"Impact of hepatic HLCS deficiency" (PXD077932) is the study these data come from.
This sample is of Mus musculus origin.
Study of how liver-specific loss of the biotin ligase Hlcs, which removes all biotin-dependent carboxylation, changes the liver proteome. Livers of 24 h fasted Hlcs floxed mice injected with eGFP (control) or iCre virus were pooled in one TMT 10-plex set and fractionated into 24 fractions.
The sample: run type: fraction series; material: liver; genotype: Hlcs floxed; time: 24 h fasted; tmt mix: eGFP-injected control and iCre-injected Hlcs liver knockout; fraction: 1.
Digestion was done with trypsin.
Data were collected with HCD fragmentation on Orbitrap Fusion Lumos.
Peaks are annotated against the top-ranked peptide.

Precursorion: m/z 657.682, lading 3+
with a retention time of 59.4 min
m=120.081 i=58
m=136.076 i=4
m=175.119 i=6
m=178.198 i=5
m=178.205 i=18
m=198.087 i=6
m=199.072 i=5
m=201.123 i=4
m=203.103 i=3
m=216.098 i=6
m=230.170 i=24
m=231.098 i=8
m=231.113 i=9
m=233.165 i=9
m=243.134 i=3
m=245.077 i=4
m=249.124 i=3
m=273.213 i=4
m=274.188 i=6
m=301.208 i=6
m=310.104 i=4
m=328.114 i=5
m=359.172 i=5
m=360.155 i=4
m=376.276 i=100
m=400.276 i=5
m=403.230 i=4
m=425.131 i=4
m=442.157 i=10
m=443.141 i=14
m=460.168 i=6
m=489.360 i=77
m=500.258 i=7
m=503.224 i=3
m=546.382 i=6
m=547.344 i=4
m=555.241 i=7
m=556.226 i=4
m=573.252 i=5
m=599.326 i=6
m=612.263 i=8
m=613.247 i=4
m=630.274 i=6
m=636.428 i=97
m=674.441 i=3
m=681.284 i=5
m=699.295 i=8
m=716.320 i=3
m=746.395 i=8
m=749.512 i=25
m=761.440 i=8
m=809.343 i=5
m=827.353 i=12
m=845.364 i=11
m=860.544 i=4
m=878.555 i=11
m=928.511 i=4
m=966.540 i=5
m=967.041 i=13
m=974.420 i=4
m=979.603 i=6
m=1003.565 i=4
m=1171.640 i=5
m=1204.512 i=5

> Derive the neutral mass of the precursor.
First m/z − 1.00728, then × 3: 1970.024 Da.

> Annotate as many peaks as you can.
- 376.276: y1
- 489.360: y2
- 636.428: y3
- 749.512: y4
- 878.555: y5
- 979.603: y6
- 216.098: b2
- 460.168: b4
- 573.252: b5
- 630.274: b6
- 845.364: b8
- 860.544: y5-H2O
- 198.087: b2-H2O
- 199.072: b2-NH3
- 328.114: b3-NH3
- 442.157: b4-H2O
- 443.141: b4-NH3
- 555.241: b5-H2O
- 556.226: b5-NH3
- 612.263: b6-H2O
- 613.247: b6-NH3
- 699.295: b7-H2O
- 827.353: b8-H2O
- 974.420: b9-H2O
- 1204.512: b11-H2O
- 203.103: int. TE-CO
- 231.098: int. TE
- 231.113: int. FT-H2O
- 243.134: int. EI
- 245.077: int. ED
- 249.124: int. FT
- 120.081: imm F
- 230.170: whole tag

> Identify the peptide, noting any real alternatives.
QSEDLGSQFTEIFIK[+229.1629] (confident)

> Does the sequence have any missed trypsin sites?
No missed sites.

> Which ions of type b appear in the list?
b2, b4, b5, b6 and b8.

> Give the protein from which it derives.
General vesicular transport factor p115 (Uso1, Q9Z1Z0), residues 105 to 119.

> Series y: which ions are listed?
y1, y2, y3, y4, y5 and y6.